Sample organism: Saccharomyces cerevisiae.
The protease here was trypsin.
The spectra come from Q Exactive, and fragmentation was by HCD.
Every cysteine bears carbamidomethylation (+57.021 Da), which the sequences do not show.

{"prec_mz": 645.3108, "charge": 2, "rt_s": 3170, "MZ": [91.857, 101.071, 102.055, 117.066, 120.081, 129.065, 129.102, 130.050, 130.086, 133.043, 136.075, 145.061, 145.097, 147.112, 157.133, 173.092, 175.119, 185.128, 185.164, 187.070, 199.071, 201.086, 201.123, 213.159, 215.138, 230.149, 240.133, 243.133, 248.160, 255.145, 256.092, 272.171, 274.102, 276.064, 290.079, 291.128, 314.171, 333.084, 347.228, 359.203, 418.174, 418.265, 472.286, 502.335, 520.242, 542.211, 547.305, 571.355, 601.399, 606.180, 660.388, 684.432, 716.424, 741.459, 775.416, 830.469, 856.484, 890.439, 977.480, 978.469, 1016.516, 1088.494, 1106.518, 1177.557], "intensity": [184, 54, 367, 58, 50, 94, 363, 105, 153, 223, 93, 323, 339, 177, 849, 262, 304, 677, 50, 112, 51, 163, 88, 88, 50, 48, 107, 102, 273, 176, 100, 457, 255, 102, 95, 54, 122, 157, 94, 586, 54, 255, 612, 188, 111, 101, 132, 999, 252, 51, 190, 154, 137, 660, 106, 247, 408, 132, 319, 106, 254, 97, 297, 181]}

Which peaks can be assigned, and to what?
* 175.12 = y(1)
* 272.17 = y(2)
* 359.20 = y(3)
* 472.29 = y(4)
* 571.36 = y(5)
* 684.43 = y(6)
* 741.46 = y(7)
* 856.48 = y(8)
* 1016.52 = y(9)
* 145.06 = b(2)
* 274.10 = b(3)
* 606.18 = b(6)
* 255.15 = y(2)-NH3
* 256.09 = b(3)-H2O
* 117.07 = a(2)
* 333.08 = int CDG
* 102.06 = imm(E)
* 133.04 = imm(C(cam))

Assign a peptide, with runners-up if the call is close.
SGECDGIVLSPR - 99%

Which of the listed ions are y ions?
y1, y2, y3, y4, y5, y6, y7, y8 and y9.

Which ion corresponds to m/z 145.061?
Peak m/z 145.061 -> b(2): the first 2 residues (SG), charge 1+.

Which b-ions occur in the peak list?
b2, b3 and b6.

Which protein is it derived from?
Nucleoporin NUP157 (NUP157, P40064), residues 697 to 708.